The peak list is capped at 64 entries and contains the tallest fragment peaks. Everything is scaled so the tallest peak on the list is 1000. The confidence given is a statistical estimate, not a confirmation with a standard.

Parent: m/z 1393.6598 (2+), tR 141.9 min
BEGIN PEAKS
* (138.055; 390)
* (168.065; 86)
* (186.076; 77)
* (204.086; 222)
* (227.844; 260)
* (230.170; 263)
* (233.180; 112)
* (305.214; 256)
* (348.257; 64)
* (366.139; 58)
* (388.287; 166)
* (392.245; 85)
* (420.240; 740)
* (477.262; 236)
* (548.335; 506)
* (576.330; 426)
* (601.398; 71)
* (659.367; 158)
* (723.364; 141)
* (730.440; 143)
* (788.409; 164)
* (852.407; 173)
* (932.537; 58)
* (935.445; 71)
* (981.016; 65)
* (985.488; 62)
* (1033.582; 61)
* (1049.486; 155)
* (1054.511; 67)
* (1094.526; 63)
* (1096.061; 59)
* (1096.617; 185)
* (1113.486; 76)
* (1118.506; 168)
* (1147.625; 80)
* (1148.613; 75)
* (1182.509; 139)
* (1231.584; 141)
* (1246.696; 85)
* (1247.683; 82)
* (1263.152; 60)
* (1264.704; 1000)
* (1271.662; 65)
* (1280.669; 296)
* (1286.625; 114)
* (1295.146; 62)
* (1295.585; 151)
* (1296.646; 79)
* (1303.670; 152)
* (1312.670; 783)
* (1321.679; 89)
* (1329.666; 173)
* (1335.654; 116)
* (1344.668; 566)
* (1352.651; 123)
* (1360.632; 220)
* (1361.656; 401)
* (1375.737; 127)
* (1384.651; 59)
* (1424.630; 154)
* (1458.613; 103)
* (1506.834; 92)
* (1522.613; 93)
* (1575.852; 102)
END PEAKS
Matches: {"(tmtpro)-DGVM(ox)EM(ox)NS(ph)IEPAK(tmtpro)ETTTNV": "almost certain"}
Formula: C100[13C]14H191N24[15N]4O45PS2
Calculated monoisotopic mass: 2785.3048 Da
Error: +0.1 ppm
Bonds covered: 9 of 18
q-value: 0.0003
Protein: Solute carrier family 2, facilitated glucose transporter member 3 (SLC2A3, P11169)
Protein's organism: Homo sapiens
Order taken from the database: M6-N7, I9-E10, P11-A12, K13-V19
Peak identities: 1264.70 is y9, 420.24 is b1, 1344.67 is p-H3PO4^2, 548.34 is a3, 576.33 is b3, 1361.66 is p-CH4SO^2, 305.21 is intact tag, 477.26 is b2, 1096.62 is y7, 852.41 is b5, 788.41 is b5-CH4SO, 659.37 is b4-CH4SO, 1049.49 is b7-CH4SO, 1424.63 is b10-H3PO4, 1295.59 is b9-H3PO4, 730.44 is EPAK(tmtpro) internal, 723.36 is b4, 1182.51 is b8-H3PO4, 1375.74 is y10-H2O, 1458.61 is b10-CH4SO, 1575.85 is y12-H3PO4, 1522.61 is b10, 1506.83 is y11, 1246.70 is y9-H2O, 392.25 is a1, 1247.68 is y9-NH3, 1113.49 is b7, 601.40 is PAK(tmtpro) internal, 935.45 is b6-CH4SO, 1384.65 is p-H2O^2, 932.54 is PAK(tmtpro)ETT internal

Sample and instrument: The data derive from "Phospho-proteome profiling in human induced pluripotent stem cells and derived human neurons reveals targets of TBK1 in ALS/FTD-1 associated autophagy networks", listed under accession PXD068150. The biological source of the sample is Homo sapiens. Proteins were subjected to digestion with trypsin. Fragmentation = HCD.